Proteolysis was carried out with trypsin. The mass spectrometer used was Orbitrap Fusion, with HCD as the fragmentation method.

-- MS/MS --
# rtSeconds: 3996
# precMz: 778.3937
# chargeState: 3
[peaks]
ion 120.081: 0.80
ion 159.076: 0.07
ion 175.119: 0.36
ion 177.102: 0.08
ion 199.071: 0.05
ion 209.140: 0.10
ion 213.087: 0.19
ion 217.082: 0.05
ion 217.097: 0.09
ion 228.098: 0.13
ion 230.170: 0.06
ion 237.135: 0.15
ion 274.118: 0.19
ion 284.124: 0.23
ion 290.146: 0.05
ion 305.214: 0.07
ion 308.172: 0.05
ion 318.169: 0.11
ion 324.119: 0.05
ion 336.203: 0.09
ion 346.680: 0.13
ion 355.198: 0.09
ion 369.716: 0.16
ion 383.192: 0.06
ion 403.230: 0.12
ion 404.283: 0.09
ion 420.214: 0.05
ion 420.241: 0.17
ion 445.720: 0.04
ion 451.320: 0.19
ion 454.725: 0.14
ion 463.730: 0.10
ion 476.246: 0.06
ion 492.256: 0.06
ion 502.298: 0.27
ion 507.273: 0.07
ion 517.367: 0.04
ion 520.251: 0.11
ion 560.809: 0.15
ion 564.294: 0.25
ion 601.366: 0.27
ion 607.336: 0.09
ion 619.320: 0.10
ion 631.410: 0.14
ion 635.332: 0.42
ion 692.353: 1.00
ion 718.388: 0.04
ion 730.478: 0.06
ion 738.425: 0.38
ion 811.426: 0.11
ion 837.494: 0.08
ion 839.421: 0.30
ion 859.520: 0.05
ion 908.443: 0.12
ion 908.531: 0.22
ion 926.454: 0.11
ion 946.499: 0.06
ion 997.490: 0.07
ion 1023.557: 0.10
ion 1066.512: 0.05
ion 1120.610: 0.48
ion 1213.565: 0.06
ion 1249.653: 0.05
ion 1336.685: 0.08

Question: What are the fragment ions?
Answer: {"175.119": "y1", "290.146": "y2", "403.230": "y3", "502.298": "y4", "601.366": "y5", "738.425": "y6", "369.716": "y6++", "837.494": "y7", "908.531": "y8", "1023.557": "y9", "1120.610": "y10", "560.809": "y10++", "1249.653": "y11", "1336.685": "y12", "420.241": "b1", "507.273": "b2", "564.294": "b3", "635.332": "b4", "692.353": "b5", "839.421": "b6", "926.454": "b7", "997.490": "b8", "1213.565": "b10", "908.443": "b7-H2O", "1066.512": "b9-H2O", "607.336": "a4", "811.426": "a6", "159.076": "int SA", "199.071": "int SE-H2O", "209.140": "int VH-CO", "213.087": "int PD", "217.082": "int SE", "237.135": "int VH", "284.124": "int PDA", "308.172": "int AVH", "336.203": "int VHV", "383.192": "int PDAV", "520.251": "int PDAVH", "619.320": "int PDAVHV", "120.081": "F immonium", "305.214": "cleaved tag"}

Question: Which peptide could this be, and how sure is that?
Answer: [TMTpro]-DSGAGFSASEPDAVHVVLDR
P(correct): 99%

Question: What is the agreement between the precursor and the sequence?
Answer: -1.2 ppm, based on a calculated m/z of 778.3946.

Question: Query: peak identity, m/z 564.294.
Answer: That peak, m/z 564.294, is b3: the first 3 residues (DSG), charge 1+.